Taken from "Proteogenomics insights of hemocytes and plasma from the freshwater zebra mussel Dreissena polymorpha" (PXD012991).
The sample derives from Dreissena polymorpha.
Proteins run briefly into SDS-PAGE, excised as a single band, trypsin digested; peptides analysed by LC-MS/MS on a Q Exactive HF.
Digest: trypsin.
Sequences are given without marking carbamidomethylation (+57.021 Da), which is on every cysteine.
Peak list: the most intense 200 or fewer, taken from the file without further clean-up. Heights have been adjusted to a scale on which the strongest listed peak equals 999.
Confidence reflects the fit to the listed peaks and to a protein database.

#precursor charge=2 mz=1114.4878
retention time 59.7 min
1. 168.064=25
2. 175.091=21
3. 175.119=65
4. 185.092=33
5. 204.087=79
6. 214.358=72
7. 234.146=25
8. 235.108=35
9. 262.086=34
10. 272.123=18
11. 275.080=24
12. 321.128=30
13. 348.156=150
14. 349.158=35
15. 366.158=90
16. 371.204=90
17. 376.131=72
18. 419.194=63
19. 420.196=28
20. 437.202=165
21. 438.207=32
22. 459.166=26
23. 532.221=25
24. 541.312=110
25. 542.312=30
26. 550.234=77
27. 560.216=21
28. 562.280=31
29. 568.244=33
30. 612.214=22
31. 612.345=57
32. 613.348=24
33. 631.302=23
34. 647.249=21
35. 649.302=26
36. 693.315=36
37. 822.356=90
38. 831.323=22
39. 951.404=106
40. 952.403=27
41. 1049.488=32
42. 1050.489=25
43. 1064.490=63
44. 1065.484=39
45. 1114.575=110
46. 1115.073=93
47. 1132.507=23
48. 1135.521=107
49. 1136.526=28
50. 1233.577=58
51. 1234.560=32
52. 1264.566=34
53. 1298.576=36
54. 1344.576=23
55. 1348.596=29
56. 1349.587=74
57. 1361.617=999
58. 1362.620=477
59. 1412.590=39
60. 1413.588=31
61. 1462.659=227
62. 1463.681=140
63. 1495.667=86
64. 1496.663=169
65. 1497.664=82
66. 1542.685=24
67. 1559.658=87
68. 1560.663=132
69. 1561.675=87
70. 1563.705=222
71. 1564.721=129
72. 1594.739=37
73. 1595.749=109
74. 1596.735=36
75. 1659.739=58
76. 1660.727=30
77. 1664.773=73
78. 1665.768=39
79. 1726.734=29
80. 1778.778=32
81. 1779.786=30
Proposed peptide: TSTCNTTTPEALEEMQQMR
Estimated probability: 99%
Modified residues: only the fixed ones
Elemental formula: C87H146N26O36S3
Monoisotopic mass: 2226.9555 Da
Mass error: +2.5 ppm
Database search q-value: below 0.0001
Taxon: Dreissena polymorpha
Observed mass: 2226.961 Da
Residues whose order the peaks leave open: T1-C4, Q16-M18
Peak annotations: [(175.12, "y1"), (262.09, "int TC"), (272.12, "b3-H2O"), (275.08, "int CN"), (376.13, "int TCN"), (562.28, "y4"), (647.25, "b6-H2O"), (693.32, "y5"), (822.36, "y6"), (951.40, "y7"), (952.40, "y7 isotope"), (1064.49, "y8"), (1065.48, "y8 isotope"), (1135.52, "y9"), (1136.53, "y9 isotope"), (1264.57, "y10"), (1344.58, "y11-NH3"), (1361.62, "y11"), (1362.62, "y11 isotope"), (1462.66, "y12"), (1563.71, "y13"), (1564.72, "y13 isotope"), (1664.77, "y14"), (1665.77, "y14 isotope"), (1778.78, "y15"), (1779.79, "y15 isotope")]